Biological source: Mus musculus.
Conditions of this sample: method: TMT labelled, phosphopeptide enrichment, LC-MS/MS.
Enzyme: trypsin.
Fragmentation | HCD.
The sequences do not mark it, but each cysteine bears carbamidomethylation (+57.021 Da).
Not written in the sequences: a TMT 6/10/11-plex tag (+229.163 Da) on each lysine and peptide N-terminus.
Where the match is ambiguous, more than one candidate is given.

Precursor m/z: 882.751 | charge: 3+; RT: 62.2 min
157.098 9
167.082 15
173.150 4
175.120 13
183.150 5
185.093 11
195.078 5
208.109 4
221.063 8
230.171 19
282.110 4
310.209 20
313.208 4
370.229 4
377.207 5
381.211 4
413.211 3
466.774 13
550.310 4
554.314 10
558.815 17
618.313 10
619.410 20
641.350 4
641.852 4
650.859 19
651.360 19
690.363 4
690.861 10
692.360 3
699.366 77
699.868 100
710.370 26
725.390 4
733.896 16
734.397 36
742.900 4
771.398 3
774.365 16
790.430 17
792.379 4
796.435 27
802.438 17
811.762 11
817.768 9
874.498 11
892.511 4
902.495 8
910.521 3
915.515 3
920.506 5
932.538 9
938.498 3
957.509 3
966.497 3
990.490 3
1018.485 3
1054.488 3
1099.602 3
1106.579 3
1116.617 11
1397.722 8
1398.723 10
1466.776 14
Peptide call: M[Oxidation]GPSSS[Phospho]PIPS[Phospho]PSPSPTDSKR
Match probability: 45%
Runners-up: M[Oxidation]GPSSS[Phospho]PIPSPS[Phospho]PSPTDSKR (prob. 25%); M[Oxidation]GPSS[Phospho]SPIPS[Phospho]PSPSPTDSKR (prob. 15%); M[Oxidation]GPSS[Phospho]SPIPSPS[Phospho]PSPTDSKR (prob. 10%)
The site of the modification is ambiguous.
Species: Mus musculus
Precursor neutral mass: 2645.231 Da
Fragment matches under the best match: 175.120 y1; 619.410 y3; 310.209 y3 2+; 932.538 y6; 466.774 y6 2+; 1116.617 y8; 558.815 y8 2+; 650.859 y10 2+; 377.207 b1; 618.313 b4; 915.515 y6-NH3; 1099.602 y8-NH3; 641.852 y10-H2O 2+; 1466.776 y12-H3PO4; 733.896 y12-H3PO4 2+; 790.430 y13-H3PO4 2+; 370.229 b2-CH4SO; 554.314 b4-CH4SO; 641.350 b5-CH4SO; 774.365 b6-H3PO4; 1018.485 b8-CH4SO; 230.171 whole tag; 651.360 y10 2+ 13C